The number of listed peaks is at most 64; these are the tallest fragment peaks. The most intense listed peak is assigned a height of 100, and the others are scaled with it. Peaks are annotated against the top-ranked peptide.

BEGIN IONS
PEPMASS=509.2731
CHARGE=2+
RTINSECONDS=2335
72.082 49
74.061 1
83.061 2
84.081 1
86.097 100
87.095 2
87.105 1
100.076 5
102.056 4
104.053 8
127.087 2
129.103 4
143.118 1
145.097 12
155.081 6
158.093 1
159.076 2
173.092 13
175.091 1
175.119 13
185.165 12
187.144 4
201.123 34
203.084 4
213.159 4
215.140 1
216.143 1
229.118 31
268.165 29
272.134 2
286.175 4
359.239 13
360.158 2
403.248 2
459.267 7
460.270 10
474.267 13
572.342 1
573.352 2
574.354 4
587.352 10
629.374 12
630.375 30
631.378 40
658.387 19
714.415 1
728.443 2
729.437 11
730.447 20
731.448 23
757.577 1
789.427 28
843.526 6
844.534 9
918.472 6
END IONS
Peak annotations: {"y1 +R": 175.119, "y3 +AL": 359.239, "y4 +D": 474.267, "y5 +I": 587.352, "y6 +A": 658.387, "y7 +M": 789.427, "y8 +E": 918.472, "b2 +VE": 229.118, "b3 +M": 360.158, "y1-NH3": 158.093, "a2": 201.123, "int(MA-CO)": 175.091, "int(MA)": 203.084, "imm V": 72.082, "imm L/I": 86.097, "imm E": 102.056, "imm M": 104.053}
Peptide: VEMAIDALR (very high, 99%)
Mods: none; Chemical formula: C43H76N12O14S; Calculated mass: 1016.5325 Da; Intensity explained: 54%; Cleavages seen: 7 of 8; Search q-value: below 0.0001; Species: Caulobacter vibrioides; Neutral mass: 1016.532 Da; Residues whose order the peaks leave open: A7-L8

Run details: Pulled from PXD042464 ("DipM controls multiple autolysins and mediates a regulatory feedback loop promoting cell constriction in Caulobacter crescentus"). Sample organism: Caulobacter vibrioides. Sample details: strain: NA1000 derivative; material: cells; extract: anti-FLAG co-immunoprecipitation after formaldehyde crosslinking. Protein cleavage by trypsin. Setup: Q Exactive Plus, HCD.